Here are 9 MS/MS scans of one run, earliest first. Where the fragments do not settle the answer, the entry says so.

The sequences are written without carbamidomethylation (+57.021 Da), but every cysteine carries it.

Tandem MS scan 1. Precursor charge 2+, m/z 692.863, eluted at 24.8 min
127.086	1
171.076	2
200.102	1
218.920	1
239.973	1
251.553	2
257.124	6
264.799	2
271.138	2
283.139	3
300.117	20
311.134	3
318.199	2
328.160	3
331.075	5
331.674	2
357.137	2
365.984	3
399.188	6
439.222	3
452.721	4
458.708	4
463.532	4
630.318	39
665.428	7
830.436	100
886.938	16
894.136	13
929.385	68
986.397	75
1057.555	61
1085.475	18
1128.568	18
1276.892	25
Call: AQGAAGVTVPASEAR
Estimated confidence: probable, 90%
What each peak is:
  830.436 y8
  1057.555 y11
  630.318 y6
  257.124 b3
  328.160 b4
  311.134 b4-NH3
  200.102 b2

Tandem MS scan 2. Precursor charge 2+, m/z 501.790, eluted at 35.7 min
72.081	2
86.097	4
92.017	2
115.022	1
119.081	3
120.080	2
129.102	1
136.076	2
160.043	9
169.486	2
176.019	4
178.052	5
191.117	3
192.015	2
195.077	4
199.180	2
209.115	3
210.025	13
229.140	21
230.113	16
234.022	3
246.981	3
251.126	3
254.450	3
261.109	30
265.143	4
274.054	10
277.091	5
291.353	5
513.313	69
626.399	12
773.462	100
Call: TQFIPIQR
Estimated confidence: probable, 90%
What each peak is:
  773.462 y6
  513.313 y4
  230.113 b2
  626.399 y5
  86.097 L/I immonium
  120.080 F immonium

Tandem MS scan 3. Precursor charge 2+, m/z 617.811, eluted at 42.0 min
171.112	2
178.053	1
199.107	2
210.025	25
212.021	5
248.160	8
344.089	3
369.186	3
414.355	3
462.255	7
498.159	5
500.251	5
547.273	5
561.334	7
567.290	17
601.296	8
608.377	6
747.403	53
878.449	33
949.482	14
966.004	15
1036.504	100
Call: TPSAMWVVDTK
Estimated confidence: confident, 99%
What each peak is:
  1036.504 y9
  747.403 y6
  878.449 y7
  567.290 y10^2
  949.482 y8
  248.160 y2
  462.255 y4
  561.334 y5
  500.251 internal WVVD
  199.107 b2
  171.112 a2

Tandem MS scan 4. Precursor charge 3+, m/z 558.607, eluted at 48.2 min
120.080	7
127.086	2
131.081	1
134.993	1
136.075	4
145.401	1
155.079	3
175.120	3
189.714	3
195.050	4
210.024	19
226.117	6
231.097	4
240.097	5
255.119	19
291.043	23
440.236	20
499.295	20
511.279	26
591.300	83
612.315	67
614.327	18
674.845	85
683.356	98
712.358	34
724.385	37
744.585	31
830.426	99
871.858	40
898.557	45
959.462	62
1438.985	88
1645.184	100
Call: AGPGGFLDEFATAHQR
Estimated confidence: confident, 99%
What each peak is:
  830.426 y7
  683.356 y6
  612.315 y5
  959.462 y8
  511.279 y4
  440.236 y3
  120.080 F immonium
  226.117 b3
  175.120 y1

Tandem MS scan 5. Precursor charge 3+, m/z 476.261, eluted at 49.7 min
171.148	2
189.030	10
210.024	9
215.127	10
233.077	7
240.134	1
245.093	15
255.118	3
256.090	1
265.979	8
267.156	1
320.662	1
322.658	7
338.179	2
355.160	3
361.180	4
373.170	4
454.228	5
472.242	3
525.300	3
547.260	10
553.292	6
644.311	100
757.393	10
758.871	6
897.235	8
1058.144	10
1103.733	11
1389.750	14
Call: VVDGTVVLPWEGR
Estimated confidence: probable, 90%
What each peak is:
  644.311 y5
  547.260 y4
  757.393 y6
  322.658 y5^2
  553.292 b6-H2O
  454.228 b5-H2O
  373.170 internal VDGT
  361.180 y3
  472.242 b5
  171.148 a2

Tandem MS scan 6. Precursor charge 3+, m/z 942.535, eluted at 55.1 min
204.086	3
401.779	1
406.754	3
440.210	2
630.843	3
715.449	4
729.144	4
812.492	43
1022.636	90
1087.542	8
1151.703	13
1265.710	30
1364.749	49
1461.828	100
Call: ASATTVTAIVGGHVVPVDGAPIPGGTVLLR
Estimated confidence: possible, 60%
What each peak is:
  1461.828 b16
  1022.636 y10
  1364.749 b15
  812.492 y8
  1265.710 b14
  715.449 y7
  406.754 y8^2

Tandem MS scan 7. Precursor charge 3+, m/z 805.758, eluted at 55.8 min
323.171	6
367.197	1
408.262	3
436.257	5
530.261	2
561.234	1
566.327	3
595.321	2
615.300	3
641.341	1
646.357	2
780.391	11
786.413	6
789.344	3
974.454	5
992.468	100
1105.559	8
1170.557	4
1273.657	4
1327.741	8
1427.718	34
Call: QLAAYVASLAPGPAIPDGQYLDGK
Estimated confidence: probable, 90%
What each peak is:
  992.468 y9
  1427.718 y14
  780.391 y7
  1105.559 y10
  323.171 internal APGP
  786.413 b8-H2O
  974.454 y9-H2O
  436.257 internal PGPAI
  1273.657 y12
  646.357 b6
  530.261 b5-NH3
  561.234 internal PDGQY
  367.197 b4-NH3

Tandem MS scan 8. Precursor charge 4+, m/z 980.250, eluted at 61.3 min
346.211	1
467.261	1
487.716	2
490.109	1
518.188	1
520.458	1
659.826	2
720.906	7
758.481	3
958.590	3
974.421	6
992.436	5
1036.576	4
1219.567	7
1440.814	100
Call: QYGDAAEGTVVQVLDSSGAPVAAQYPEQQTVTLVVAAGK
Estimated confidence: possible, 60%
What each peak is:
  1440.814 y14
  1219.567 b12
  720.906 y14^2
  974.421 b10-H2O
  992.436 b10
  958.590 y10
  758.481 y8
  467.261 internal PVAAQ
  518.188 b5-NH3
  346.211 y4

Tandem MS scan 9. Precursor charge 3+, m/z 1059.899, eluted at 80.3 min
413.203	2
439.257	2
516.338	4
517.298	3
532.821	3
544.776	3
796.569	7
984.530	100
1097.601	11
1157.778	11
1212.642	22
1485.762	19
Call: GEPSVETIASLAPDLIVATTDLPADAIEQLK
Estimated confidence: possible, 60%
What each peak is:
  984.530 y9
  1212.642 y11
  1485.762 y14
  1097.601 y10
  517.298 y4
  413.203 internal EPSV

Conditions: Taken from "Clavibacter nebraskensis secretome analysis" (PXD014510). The specimen is from Clavibacter nebraskensis NCPPB 2581. Cells removed by centrifugation and filtration; filtrate concentrated (10 kDa), TCA-acetone precipitation, reduction, alkylation, dialysis, trypsin digestion, C18 desalting; nanoLC (C18, 120 min gradient) Q Exactive. Experimental condition: material: bacterial secretome; strain: DOAB232 (weakly aggressive); medium: tomato xylem sap (non-host). The peptides come from proteins digested with trypsin. Spectra were acquired on Q Exactive.